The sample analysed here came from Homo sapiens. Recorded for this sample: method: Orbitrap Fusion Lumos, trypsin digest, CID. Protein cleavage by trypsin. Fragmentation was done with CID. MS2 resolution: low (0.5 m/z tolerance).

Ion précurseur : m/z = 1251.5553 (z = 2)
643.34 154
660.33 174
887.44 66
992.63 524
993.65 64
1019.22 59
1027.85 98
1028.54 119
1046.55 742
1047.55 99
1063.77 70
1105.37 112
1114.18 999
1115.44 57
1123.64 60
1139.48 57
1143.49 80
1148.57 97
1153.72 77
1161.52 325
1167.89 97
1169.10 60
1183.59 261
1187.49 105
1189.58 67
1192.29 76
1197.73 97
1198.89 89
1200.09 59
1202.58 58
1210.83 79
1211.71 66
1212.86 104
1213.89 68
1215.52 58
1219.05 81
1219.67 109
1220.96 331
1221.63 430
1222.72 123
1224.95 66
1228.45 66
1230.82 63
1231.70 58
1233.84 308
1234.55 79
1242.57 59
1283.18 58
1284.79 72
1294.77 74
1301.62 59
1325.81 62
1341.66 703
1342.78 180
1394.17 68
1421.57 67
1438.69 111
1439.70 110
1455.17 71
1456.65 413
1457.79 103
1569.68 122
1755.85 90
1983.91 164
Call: C[+57.0215]N[+0.9840]TAAPMWLN[+0.9840]GTHPSSDEGIVSR
Estimated confidence: 0.98
PTMs: carbamidomethylation on C1, deamidation on N2 and deamidation on N10; Formula: C104H160N30O38S2; Explained intensity: 56%; Cleavages seen: 10 of 22; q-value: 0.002; Source protein: Uromodulin (UMOD, P07911); Location: 223-245; Taxon: Homo sapiens; Precursor neutral mass: 2501.096 Da; Order not fixed by the main ion series: C1-N2, P6-M7, G11-T12, P14-D17, E18-R23
Assignments: 1114.18 y21++; 1046.55 y10+; 1341.66 y13+; 992.63 y18++; 1456.65 y14+; 1161.52 b10+; 1183.59 y11+; 1342.78 y13+ iso1; 660.33 y6+; 1983.91 y18+; 1569.68 y15+; 1028.54 y10-H2O+ or b9-H2O+; 1438.69 y14-H2O+ or b13-H2O+; 1457.79 y14+ iso1; 1047.55 y10+ iso1; 1755.85 y16+; 1143.49 b10-H2O+; 1063.77 y20++; 1242.57 p-H2O++; 1301.62 b12-H2O+